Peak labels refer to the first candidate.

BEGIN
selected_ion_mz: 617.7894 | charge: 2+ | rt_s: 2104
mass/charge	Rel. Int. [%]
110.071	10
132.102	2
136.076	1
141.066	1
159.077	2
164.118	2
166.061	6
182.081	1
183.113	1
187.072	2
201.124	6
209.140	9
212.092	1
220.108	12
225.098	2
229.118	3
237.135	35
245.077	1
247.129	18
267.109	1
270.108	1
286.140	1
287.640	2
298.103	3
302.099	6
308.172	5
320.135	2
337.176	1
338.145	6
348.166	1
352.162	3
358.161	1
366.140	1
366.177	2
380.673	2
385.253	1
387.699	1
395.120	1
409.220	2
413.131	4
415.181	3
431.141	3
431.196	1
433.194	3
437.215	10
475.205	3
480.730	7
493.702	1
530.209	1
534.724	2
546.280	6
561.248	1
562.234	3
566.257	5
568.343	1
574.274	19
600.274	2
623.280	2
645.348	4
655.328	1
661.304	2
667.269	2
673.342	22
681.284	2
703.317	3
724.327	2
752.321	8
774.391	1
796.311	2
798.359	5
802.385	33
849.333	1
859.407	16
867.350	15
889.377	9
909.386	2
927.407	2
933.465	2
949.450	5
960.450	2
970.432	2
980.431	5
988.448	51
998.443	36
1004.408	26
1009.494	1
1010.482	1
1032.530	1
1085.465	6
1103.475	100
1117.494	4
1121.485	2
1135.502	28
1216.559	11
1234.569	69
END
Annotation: imm H = 110.071, y1 = 132.102, internal-EG-CO = 159.077, internal-EG = 187.072, a2 = 209.140, y2-H2O = 229.118, b2 = 237.135, internal-ED = 245.077, y2 = 247.129, internal-EH = 267.109, internal-VEG = 286.140, b5++ = 287.640, internal-GED = 302.099, b3 = 308.172, internal-HAE-H2O = 320.135, b6++ = 337.176, internal-HAE = 338.145, internal-EHV-H2O = 348.166, y3-H2O = 358.161, internal-EHV = 366.177, a4 = 409.220, y4-H2O = 415.181, internal-EGED = 431.141, y4 = 433.194, b4 = 437.215, internal-HAEH = 475.205, a5 = 546.280, y5 = 562.234, b5 = 574.274, a6 = 645.348, b6-H2O = 655.328, y6 = 661.304, b6 = 673.342, a7 = 774.391, y7 = 798.359, b7 = 802.385, b8 = 859.407, y8 = 927.407, a9 = 960.450, b9-H2O = 970.432, y9-H2O = 980.431, b9 = 988.448, y9 = 998.443, b10-H2O = 1085.465, b10 = 1103.475, y10-H2O = 1117.494, y10 = 1135.502, parent = 1234.569
Proposed peptides:
#1 VHAEHVEGEDL | very strong, 99%
PTMs: none | Elemental formula: C52H79N15O20 | Calculated monoisotopic mass: 1233.5626 Da | Error: +1.3 ppm | Bonds covered: 10 of 10 | Protein: Aspartyl/asparaginyl beta-hydroxylase (ASPH, Q12797) | Location: 159-169 | Order not shown by the fragments: none

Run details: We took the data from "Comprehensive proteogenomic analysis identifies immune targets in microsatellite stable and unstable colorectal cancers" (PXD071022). The sample comes from Homo sapiens. The samples were not digested with a protease. Note that the instrument was Orbitrap Ascend.